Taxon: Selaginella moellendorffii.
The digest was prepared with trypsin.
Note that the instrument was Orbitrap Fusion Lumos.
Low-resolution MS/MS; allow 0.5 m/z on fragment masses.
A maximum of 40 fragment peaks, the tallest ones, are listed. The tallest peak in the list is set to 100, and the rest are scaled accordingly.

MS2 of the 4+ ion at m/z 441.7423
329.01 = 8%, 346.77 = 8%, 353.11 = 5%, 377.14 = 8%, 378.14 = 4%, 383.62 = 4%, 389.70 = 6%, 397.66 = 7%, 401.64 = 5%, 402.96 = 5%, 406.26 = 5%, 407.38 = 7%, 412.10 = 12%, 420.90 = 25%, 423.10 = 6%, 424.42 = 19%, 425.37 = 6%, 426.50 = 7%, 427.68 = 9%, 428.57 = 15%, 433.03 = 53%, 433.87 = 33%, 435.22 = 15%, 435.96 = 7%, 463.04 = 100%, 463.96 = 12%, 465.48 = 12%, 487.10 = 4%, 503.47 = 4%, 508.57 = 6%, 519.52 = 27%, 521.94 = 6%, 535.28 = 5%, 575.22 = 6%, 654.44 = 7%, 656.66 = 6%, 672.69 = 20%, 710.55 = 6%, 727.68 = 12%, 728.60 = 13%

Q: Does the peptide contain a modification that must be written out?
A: No reportable modification.

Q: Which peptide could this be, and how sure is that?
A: EQILDQLGLVSFHHK
Probability: 95%
Not ruled out: none close

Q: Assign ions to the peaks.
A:
mz,ion
346.77,y9+++
420.90,b7++
427.68,y11+++
463.04,y8++
465.48,y12+++
519.52,y9++
672.69,b12++

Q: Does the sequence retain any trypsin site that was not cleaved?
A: Missed cleavages: none.

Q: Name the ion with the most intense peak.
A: m/z 463.04 = y8++; the last 8 residues (GLVSFHHK), charge 2+.